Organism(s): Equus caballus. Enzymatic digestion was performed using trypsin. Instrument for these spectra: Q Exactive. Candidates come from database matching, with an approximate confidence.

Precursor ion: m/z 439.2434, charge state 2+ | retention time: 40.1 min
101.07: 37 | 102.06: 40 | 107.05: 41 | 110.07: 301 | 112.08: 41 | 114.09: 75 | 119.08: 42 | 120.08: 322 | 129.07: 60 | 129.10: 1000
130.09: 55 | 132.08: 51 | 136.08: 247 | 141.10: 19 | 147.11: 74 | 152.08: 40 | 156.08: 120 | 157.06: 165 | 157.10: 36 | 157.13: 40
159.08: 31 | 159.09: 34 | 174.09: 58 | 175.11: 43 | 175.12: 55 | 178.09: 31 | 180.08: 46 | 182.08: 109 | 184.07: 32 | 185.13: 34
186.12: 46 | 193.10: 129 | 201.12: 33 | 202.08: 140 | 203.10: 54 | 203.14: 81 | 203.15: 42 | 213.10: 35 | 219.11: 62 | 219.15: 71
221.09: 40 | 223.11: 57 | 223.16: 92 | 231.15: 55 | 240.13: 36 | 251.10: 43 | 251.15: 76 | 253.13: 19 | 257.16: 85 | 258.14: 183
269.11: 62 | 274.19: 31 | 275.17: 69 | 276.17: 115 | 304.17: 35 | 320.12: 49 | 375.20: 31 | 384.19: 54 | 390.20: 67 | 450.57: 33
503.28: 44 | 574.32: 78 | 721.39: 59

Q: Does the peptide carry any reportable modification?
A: Yes. Present: carbamidomethylation on the N-terminus.

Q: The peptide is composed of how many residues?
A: Its length is 7 residues.

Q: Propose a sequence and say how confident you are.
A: (cam)-VFALDQK (0.90)

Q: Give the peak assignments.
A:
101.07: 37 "imm(Q)" | 102.06: 40 "unassigned" | 107.05: 41 "unassigned" | 110.07: 301 "unassigned" | 112.08: 41 "unassigned" | 114.09: 75 "unassigned" | 119.08: 42 "unassigned" | 120.08: 322 "imm(F)" | 129.07: 60 "unassigned" | 129.10: 1000 "a1+"
130.09: 55 "y1-NH3+" | 132.08: 51 "unassigned" | 136.08: 247 "unassigned" | 141.10: 19 "unassigned" | 147.11: 74 "y1+" | 152.08: 40 "unassigned" | 156.08: 120 "unassigned" | 157.06: 165 "unassigned" | 157.10: 36 "b1+" | 157.13: 40 "internal-AL-CO"
159.08: 31 "unassigned" | 159.09: 34 "unassigned" | 174.09: 58 "unassigned" | 175.11: 43 "unassigned" | 175.12: 55 "unassigned" | 178.09: 31 "unassigned" | 180.08: 46 "unassigned" | 182.08: 109 "unassigned" | 184.07: 32 "unassigned" | 185.13: 34 "internal-AL"
186.12: 46 "unassigned" | 193.10: 129 "unassigned" | 201.12: 33 "unassigned" | 202.08: 140 "unassigned" | 203.10: 54 "unassigned" | 203.14: 81 "unassigned" | 203.15: 42 "unassigned" | 213.10: 35 "unassigned" | 219.11: 62 "internal-FA" | 219.15: 71 "unassigned"
221.09: 40 "unassigned" | 223.11: 57 "unassigned" | 223.16: 92 "unassigned" | 231.15: 55 "unassigned" | 240.13: 36 "unassigned" | 251.10: 43 "unassigned" | 251.15: 76 "unassigned" | 253.13: 19 "unassigned" | 257.16: 85 "y2-H2O+" | 258.14: 183 "y2-NH3+"
269.11: 62 "unassigned" | 274.19: 31 "unassigned" | 275.17: 69 "y2+" | 276.17: 115 "a2+" | 304.17: 35 "b2+" | 320.12: 49 "unassigned" | 375.20: 31 "b3+" | 384.19: 54 "unassigned" | 390.20: 67 "y3+" | 450.57: 33 "unassigned"
503.28: 44 "y4+" | 574.32: 78 "y5+" | 721.39: 59 "y6+"